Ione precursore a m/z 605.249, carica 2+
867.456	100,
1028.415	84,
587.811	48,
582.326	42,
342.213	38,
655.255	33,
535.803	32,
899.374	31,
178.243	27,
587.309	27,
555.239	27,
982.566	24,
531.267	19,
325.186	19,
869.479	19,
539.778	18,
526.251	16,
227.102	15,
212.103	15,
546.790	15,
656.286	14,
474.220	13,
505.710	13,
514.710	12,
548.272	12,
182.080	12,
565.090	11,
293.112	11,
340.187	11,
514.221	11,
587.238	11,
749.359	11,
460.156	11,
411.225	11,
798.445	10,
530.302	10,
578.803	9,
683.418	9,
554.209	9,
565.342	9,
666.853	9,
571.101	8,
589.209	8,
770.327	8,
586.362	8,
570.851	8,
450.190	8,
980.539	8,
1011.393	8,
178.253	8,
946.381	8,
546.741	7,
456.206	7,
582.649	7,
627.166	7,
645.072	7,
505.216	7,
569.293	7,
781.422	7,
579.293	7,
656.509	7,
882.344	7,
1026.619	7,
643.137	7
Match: NPDDITNEEY
Confidence in the match: confident
Chemical formula: C50H72N12O23
Measured neutral mass: 1208.483 Da
Interpreted peaks: y1 = 182.080; y4 = 554.209; y5 = 655.255; b2 = 212.103; b5 = 555.239; b6 = 656.286; b7 = 770.327; b8 = 899.374; b9 = 1028.415; y2-H2O = 293.112; b8-NH3 = 882.344; b9-NH3 = 1011.393

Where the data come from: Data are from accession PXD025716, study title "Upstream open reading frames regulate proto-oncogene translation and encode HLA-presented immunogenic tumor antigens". This one is from Homo sapiens. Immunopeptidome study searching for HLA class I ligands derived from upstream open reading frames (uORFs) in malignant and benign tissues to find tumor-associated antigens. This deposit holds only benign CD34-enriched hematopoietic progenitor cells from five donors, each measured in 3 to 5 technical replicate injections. Experimental condition: material: CD34-enriched hematopoietic progenitor cells from mobilized blood; clinical group: benign (no hematological malignancy); extract: HLA class I peptides (W6/32 immunoaffinity); method: nano-LC-MS/MS, Orbitrap Fusion Lumos, CID, positive. No protease was added before measurement. The fragmentation method was CID.